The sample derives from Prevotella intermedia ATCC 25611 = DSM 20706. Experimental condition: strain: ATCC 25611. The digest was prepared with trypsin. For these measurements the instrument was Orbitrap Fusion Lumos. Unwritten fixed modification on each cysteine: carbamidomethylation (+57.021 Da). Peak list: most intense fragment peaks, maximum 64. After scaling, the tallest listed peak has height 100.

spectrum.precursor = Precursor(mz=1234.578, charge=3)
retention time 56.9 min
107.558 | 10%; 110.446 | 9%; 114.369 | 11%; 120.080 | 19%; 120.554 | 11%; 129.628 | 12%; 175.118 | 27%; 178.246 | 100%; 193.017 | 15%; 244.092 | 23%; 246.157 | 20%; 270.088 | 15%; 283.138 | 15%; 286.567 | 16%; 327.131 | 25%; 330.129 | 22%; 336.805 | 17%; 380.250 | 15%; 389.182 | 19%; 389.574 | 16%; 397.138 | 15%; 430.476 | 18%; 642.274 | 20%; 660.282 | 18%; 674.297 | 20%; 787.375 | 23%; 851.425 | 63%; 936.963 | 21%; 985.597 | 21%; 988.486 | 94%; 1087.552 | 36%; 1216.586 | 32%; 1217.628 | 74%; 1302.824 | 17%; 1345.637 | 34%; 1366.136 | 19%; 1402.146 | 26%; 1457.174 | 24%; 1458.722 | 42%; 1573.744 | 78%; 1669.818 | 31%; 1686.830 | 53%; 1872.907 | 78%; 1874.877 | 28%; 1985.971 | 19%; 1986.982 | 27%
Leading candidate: VSNETELQANDDAEEALWLDLEEVHTEEFGLR
Estimated confidence: possible
Close rivals: VSNETELQANDDAEEALWIDLEEVHTEEFGLR [unlikely]
Peak annotations (best match): imm. F = 120.080, y1 = 175.118, internal NE = 244.092, b3-H2O = 283.138, internal AEE = 330.129, b6-H2O = 642.274, b6 = 660.282, y13²⁺ = 787.375, y7 = 851.425, y15²⁺ = 936.963, y8 = 988.486, y9 = 1087.552, y10 = 1216.586, y11 = 1345.637, y12 = 1458.722, y13 = 1573.744, y14-NH3 = 1669.818, y14 = 1686.830, y15 = 1872.907